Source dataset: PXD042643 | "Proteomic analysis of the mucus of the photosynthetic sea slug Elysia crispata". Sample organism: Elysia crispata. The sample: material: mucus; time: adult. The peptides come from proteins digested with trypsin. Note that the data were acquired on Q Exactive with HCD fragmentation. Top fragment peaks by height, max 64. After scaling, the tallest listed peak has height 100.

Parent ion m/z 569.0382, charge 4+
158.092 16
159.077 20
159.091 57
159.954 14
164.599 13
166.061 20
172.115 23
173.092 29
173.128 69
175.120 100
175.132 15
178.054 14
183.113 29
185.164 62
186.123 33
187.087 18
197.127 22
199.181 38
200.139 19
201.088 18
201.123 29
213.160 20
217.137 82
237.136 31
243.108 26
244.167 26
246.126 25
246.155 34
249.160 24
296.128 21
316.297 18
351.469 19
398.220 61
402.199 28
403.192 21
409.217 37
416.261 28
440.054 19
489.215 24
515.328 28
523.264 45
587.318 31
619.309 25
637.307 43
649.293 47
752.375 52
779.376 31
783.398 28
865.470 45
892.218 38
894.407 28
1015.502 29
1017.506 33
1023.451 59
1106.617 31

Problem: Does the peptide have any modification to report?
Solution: No, none to report.

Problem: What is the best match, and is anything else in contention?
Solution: LFHPEQLISGKEDAANNYAR (confidence 0.99)

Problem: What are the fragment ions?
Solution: 158.092 is y1-NH3, 175.120 is y1, 246.155 is y2, 398.220 is b3, 402.199 is SGKE internal, 409.217 is y3, 523.264 is y4, 637.307 is y5, 752.375 is b6, 779.376 is y7, 783.398 is b14++, 894.407 is y8, 1023.451 is y9

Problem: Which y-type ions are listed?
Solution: y1, y2, y3, y4, y5, y7, y8 and y9.